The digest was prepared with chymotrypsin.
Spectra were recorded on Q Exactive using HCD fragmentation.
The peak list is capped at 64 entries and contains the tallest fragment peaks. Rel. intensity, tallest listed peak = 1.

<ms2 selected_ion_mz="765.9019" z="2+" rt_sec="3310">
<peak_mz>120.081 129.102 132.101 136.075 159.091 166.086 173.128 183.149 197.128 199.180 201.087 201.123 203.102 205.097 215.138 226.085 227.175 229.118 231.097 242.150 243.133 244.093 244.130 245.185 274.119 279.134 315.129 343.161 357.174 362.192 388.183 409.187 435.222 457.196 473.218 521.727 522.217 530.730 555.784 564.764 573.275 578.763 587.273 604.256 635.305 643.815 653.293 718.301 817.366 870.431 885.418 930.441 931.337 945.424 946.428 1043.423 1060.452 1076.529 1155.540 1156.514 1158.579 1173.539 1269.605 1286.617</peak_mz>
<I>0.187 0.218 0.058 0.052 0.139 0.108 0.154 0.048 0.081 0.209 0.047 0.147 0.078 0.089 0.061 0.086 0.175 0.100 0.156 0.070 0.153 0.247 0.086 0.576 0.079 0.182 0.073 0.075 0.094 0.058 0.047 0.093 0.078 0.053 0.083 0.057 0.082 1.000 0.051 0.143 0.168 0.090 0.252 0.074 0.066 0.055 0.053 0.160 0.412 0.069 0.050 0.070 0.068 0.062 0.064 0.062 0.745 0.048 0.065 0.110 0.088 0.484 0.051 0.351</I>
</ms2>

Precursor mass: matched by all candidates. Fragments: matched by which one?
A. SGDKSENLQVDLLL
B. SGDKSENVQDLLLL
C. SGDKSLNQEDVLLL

Answer: B

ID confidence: 0.99
Fragment annotation:
* 132.101 = y1+
* 201.123 = int(DL-CO)
* 227.175 = y2-H2O+
* 229.118 = int(DL)
* 244.093 = int(EN)
* 244.130 = int(DK)
* 245.185 = y2+
* 343.161 = int(ENV)
* 357.174 = int(QDL)
* 388.183 = b4+
* 409.187 = b8++
* 473.218 = b9++
* 521.727 = b10-H2O++
* 522.217 = b10-NH3++
* 530.730 = b10++
* 578.763 = b11-NH3++
* 587.273 = b11++
* 604.256 = b6+
* 635.305 = b12-NH3++
* 643.815 = b12++
* 718.301 = b7+
* 817.366 = b8+
* 945.424 = b9+
* 946.428 = b9+ M+1
* 1043.423 = b10-NH3+
* 1060.452 = b10+
* 1156.514 = b11-NH3+
* 1173.539 = b11+
* 1269.605 = b12-NH3+
* 1286.617 = b12+